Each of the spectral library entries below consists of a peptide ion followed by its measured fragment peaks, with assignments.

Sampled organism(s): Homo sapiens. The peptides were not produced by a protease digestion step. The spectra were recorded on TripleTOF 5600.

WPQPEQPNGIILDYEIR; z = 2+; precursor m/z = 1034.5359
(257.200;22);
(264.108;13);
(288.201;13);
(288.204;20) [y_2];
(382.205;22) [internal PNGI];
(412.192;11) [b_3];
(455.172;14);
(455.180;12);
(572.219;13);
(580.303;23) [y_4];
(580.315;31);
(580.322;28);
(580.337;12);
(717.334;17);
(808.425;16) [y_6];
(921.493;13) [y_7];
(941.461;17) [y_16^2+];
(1006.556;22);
(1006.578;13);
(1091.635;13) [y_9];
(1302.665;17);
(1302.681;31);
(1302.694;55);
(1302.715;100) [y_11];
(1302.739;54);
(1302.763;20);
(1413.739;15) [y_12-17];
(1597.776;12);
(1765.830;12);
(1766.939;21) [y_15-18];
(1811.852;13);
(1844.951;15);
(1863.857;18);
(2067.104;57);
(2067.136;57);
(2067.219;37);
(2068.191;19);
(2347.049;14);
(2695.366;11);
(2989.431;12)
Assignment confidence: 0.99